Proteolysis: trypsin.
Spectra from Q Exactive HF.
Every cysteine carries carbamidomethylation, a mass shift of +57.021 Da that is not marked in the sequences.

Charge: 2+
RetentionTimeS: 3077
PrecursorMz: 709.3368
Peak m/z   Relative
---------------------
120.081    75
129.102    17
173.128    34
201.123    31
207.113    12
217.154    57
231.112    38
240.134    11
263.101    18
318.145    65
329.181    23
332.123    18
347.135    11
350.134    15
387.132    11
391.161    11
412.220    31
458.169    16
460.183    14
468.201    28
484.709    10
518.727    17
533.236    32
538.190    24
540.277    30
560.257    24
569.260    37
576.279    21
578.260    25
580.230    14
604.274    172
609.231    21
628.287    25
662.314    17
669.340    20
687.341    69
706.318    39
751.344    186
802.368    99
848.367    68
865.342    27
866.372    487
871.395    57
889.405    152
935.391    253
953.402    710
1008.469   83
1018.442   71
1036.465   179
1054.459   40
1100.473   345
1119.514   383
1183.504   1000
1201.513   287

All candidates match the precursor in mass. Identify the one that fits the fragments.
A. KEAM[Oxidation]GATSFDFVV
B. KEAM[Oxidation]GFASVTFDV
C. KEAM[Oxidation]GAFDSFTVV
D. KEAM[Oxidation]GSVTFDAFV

Choose C, KEAM[Oxidation]GAFDSFTVV.

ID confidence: 99%
Peak annotations: {"120.081": "immonium F", "173.128": "internal-TV-CO", "201.123": "internal-TV", "217.154": "y2", "240.134": "b2-H2O", "263.101": "internal-FD", "329.181": "b3", "332.123": "internal-FDS-H2O", "347.135": "internal-AM[Oxidation]GA", "350.134": "internal-FDS", "391.161": "internal-GAFD", "412.220": "b4-CH4SO", "468.201": "b9-H2O 2+", "533.236": "b5", "540.277": "b6-CH4SO", "576.279": "a6", "604.274": "b6", "687.341": "b7-CH4SO", "751.344": "b7", "802.368": "b8-CH4SO", "848.367": "b8-H2O", "866.372": "b8", "889.405": "b9-CH4SO", "935.391": "b9-H2O", "953.402": "b9", "1036.465": "b10-CH4SO", "1100.473": "b10", "1183.504": "b11-H2O", "1201.513": "b11"}